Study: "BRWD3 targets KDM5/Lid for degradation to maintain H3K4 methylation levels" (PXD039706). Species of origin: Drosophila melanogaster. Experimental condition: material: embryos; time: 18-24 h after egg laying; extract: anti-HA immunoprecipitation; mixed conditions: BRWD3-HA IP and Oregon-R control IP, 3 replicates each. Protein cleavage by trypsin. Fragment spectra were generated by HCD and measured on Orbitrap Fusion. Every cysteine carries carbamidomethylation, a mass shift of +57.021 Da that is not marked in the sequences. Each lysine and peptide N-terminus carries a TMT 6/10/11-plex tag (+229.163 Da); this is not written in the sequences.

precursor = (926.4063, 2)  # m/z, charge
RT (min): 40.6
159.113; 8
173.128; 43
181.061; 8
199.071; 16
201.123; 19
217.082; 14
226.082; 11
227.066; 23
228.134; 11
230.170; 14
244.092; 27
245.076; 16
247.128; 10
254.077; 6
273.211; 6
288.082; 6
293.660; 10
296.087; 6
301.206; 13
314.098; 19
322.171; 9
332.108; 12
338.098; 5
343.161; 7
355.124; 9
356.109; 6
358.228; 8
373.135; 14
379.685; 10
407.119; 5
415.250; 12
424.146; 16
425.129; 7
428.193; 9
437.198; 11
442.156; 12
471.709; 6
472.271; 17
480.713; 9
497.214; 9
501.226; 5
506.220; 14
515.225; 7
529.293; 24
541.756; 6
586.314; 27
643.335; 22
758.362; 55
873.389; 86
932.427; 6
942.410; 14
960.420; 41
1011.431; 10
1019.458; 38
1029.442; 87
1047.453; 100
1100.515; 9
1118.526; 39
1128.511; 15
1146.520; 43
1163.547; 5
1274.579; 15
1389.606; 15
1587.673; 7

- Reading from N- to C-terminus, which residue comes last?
  Aspartate [D].

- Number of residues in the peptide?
  A total of 18 residues.

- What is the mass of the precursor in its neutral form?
  1850.798 Da, i.e. (m/z − 1.00728) × 2.

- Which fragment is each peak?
  247.128 -> y_2 | 301.206 -> b_1 | 358.228 -> b_2 | 415.250 -> b_3 | 472.271 -> b_4 | 529.293 -> b_5 | 586.314 -> b_6 | 643.335 -> b_7 | 758.362 -> b_8 | 873.389 -> b_9 | 960.420 -> b_10 | 1047.453 -> b_11 | 1146.520 -> b_12 | 1274.579 -> b_13 | 1389.606 -> b_14 | 942.410 -> b_10-H2O | 1029.442 -> b_11-H2O | 1128.511 -> b_12-H2O | 1587.673 -> b_16-H2O | 273.211 -> a_1 | 932.427 -> a_10 | 1019.458 -> a_11 | 1118.526 -> a_12 | 173.128 -> SL-CO internal | 199.071 -> ES-H2O internal | 201.123 -> SL internal | 217.082 -> ES internal | 227.066 -> DE-H2O internal | 228.134 -> VQ internal | 244.092 -> QD internal | 245.076 -> DE internal | 288.082 -> GDD internal | 314.098 -> DES-H2O internal | 332.108 -> DES internal | 343.161 -> VQD internal | 355.124 -> QDE-H2O internal | 373.135 -> QDE internal | 230.170 -> intact tag

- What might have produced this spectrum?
  AGGGGGGDDSSVQDESLD [99%]

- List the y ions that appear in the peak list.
  y2.

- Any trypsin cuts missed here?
  No missed cleavages.

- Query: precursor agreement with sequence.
  Calculation gives m/z 926.4057, hence an error of +0.6 ppm.